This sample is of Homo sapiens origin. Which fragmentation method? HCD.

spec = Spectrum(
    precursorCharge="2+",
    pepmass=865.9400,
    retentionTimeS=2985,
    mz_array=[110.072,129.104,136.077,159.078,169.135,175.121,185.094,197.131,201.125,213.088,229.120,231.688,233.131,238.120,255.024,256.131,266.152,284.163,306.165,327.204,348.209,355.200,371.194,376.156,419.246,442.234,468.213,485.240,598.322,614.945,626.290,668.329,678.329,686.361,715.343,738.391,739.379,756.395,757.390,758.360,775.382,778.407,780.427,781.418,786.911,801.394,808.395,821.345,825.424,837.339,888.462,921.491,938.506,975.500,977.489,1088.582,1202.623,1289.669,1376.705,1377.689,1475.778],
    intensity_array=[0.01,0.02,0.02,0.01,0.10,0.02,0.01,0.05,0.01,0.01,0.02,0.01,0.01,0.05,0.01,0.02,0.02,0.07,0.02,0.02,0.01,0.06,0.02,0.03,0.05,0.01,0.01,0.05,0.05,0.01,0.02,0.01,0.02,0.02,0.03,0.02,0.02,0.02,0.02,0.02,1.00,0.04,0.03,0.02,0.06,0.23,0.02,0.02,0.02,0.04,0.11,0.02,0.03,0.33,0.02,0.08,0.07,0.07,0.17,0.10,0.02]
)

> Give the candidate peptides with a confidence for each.
- ASPVSSNLSIPGSDIMR, 0.90

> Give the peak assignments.
y1 175.121; y2 306.165; y3 419.246; y6 678.329; y7 775.382; y8 888.462; y9 975.500; y10 1088.582; y11 1202.623; y12 1289.669; y13 1376.705; y14 1475.778; y14^2 738.391; y15^2 786.911; b2 159.078; b3 256.131; b4 355.200; b5 442.234; b8 756.395; y7-NH3 758.360; y15-NH3^2 778.407; b3-H2O 238.120; b7-NH3 626.290; b9-H2O 825.424; b10-H2O 938.506; a4 327.204; internal-PV-CO 169.135; internal-SP 185.094; internal-PV 197.131; internal-LS 201.125; internal-DI 229.120; internal-SPV-H2O 266.152; internal-SPV 284.163; internal-SPVS 371.194; internal-PVSSN 485.240; internal-PVSSNL 598.322